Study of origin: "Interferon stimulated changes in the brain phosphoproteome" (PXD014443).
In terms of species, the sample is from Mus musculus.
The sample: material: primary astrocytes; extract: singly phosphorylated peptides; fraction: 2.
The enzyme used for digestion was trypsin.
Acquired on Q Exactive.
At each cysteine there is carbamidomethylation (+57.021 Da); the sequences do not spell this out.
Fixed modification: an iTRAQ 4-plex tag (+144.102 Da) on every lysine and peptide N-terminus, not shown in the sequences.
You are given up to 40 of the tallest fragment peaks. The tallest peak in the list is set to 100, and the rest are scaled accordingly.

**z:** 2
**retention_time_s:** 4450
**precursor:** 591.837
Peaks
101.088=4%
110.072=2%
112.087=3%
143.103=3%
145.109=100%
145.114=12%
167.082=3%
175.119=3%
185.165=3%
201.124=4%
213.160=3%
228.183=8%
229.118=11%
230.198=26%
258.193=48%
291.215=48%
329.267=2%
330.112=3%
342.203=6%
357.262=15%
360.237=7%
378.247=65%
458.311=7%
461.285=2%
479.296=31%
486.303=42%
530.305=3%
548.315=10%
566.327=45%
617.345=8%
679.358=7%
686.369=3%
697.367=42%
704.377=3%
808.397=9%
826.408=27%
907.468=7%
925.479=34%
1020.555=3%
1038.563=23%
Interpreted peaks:
291.215 → y1 +K
378.247 → y2 +S
479.296 → y3 +T
566.327 → y4 +S
697.367 → y5 +M
826.408 → y6 +E
925.479 → y7 +V
258.193 → b1 +I
357.262 → b2 +V
486.303 → b3 +E
617.345 → b4 +M
704.377 → b5 +S
360.237 → y2-H2O
461.285 → y3-H2O
548.315 → y4-H2O
679.358 → y5-H2O
808.397 → y6-H2O
907.468 → y7-H2O
686.369 → b5-H2O
230.198 → a1
329.267 → a2
458.311 → a3
201.124 → int(VE-CO)
229.118 → int(VE)
145.109 → cleaved tag
Suggested sequence: IVEMSTSK - almost certain
PTMs: only the fixed ones; Monoisotopic mass: 1181.6569 Da; Cleavages seen: 7 of 7; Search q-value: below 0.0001; Residues whose order the peaks leave open: none